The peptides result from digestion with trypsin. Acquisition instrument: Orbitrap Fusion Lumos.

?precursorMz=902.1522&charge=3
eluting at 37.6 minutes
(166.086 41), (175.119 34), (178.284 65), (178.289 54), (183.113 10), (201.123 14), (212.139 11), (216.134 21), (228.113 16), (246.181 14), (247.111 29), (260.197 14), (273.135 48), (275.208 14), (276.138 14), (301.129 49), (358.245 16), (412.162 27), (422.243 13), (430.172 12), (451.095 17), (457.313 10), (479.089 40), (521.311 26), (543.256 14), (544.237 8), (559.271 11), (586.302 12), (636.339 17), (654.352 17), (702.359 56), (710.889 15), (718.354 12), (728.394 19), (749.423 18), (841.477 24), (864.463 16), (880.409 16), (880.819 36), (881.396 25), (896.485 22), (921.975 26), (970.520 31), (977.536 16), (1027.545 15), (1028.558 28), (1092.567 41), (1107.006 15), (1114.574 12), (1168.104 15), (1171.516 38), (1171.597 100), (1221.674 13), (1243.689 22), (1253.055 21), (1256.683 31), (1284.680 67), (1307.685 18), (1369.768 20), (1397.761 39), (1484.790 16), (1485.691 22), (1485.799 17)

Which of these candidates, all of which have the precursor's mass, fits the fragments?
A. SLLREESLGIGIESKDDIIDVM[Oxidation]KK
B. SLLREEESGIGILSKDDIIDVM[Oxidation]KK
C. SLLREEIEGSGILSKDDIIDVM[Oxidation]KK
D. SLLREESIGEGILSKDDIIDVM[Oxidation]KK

Candidate C, SLLREEIEGSGILSKDDIIDVM[Oxidation]KK. Matched b and y fragment ions: 15 for A, 20 for B, 23 for C and 20 for D.

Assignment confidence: high
Interpreted peaks: b11 = 1171.597, b12 = 1284.680, y9 = 1092.567, b13 = 1397.761, precursor-CH4SO^3 = 880.819, a12 = 1256.683, b8 = 970.520, y9-CH4SO = 1028.558, y4 = 521.311, b17^2 = 921.975, b7 = 841.477, precursor-NH3^3 = 896.485, y11-CH4SO = 1243.689, a13 = 1369.768, b6 = 728.394, y6 = 749.423, y11 = 1307.685, y11^2 = 654.352, b14 iso1 = 1485.799, y5 = 636.339, b16^2 = 864.463, y8 = 977.536, b14 = 1484.790, y3-CH4SO = 358.245, b9 = 1027.545, y12^2 = 710.889, y2 = 275.208, b2 = 201.123, y3 = 422.243, b11^2 = 586.302, b10 = 1114.574, b2-H2O = 183.113, y4-CH4SO = 457.313